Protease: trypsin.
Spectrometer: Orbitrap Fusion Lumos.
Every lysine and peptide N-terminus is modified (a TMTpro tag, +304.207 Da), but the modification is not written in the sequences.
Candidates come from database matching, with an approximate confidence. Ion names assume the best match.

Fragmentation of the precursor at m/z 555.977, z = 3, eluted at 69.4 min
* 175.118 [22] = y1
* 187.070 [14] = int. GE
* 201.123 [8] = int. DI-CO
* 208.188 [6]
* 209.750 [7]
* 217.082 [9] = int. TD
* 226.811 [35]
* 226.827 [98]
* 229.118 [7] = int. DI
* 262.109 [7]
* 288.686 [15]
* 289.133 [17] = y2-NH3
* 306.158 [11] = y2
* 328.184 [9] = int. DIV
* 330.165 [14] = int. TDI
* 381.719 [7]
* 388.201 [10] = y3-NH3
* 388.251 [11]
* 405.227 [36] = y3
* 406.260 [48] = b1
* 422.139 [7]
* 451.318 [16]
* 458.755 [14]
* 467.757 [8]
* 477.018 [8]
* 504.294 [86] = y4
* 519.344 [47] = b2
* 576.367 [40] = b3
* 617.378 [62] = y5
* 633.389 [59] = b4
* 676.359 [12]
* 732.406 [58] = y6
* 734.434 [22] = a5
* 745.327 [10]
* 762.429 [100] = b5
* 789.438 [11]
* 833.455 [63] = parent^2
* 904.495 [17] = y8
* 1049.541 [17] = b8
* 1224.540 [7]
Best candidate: TLGGEATDIVVMR (confidence 99%)
Mods: only the fixed ones
Calculated monoisotopic mass: 1664.9092 Da
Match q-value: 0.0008